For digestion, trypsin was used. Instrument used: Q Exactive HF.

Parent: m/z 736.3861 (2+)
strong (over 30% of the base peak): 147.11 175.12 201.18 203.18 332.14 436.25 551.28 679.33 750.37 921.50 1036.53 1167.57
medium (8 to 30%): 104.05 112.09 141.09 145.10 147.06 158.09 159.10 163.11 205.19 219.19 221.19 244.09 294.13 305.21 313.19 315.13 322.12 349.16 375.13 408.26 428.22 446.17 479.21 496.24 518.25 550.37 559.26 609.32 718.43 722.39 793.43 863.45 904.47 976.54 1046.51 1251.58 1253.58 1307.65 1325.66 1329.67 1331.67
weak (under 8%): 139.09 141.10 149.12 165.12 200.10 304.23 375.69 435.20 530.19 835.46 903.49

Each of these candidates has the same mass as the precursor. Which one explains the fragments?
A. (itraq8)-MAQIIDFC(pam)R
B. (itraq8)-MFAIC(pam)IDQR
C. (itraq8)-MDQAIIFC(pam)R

Answer: C

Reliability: strong
Fragment ions:
mz,ion
175.12,y1
349.16,y2
496.24,y3
609.32,y4
722.39,y5
793.43,y6
921.50,y7
1036.53,y8
436.25,b1
551.28,b2
679.33,b3
750.37,b4
863.45,b5
976.54,b6
158.09,y1-NH3
332.14,y2-NH3
479.21,y3-NH3
904.47,y7-NH3
408.26,a1
835.46,a5
200.10,int(QA)
244.09,int(DQ)
294.13,int(FC(pam)-CO)
313.19,int(QAI)
322.12,int(FC(pam))
435.20,int(IFC(pam))
104.05,M immonium
112.09,R-NH3 immonium
305.21,whole tag